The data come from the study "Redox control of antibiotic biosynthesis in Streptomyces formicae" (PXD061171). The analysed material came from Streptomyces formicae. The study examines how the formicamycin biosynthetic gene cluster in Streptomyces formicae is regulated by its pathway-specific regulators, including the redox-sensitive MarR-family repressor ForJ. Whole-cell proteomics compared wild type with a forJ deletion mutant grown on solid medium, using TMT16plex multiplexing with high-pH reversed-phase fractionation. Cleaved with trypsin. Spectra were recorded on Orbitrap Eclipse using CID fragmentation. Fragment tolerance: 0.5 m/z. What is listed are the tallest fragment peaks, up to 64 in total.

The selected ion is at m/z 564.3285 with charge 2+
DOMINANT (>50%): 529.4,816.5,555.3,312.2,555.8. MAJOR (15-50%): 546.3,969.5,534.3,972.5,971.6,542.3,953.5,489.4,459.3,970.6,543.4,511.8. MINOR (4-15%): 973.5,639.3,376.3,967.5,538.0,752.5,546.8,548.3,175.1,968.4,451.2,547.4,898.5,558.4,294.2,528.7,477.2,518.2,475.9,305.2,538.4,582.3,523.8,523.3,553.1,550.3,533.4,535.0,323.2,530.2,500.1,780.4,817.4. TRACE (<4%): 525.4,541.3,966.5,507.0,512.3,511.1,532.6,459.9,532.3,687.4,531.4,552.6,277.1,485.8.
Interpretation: [TMTpro]-ALPTEHR [99%]
Mods: a TMTpro tag on the N-terminus
Chemical formula: C43[13C]7H83N13[15N]2O14
Intensity explained: 37%
Cleavages seen: 6 of 6
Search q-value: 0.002
Precursor neutral mass: 1126.642 Da
Termini: one end was not made by the enzyme
Annotation: y1 (175.1), y2-H2O (294.2), y2 (312.2), b1 (376.3), b2 (489.4), y4 (542.3), prec-H2O^2 (555.3), a3 (558.4), y5 (639.3), b4 (687.4), y6 (752.5), b5 (816.5), b5+i (817.4), b6 (953.5)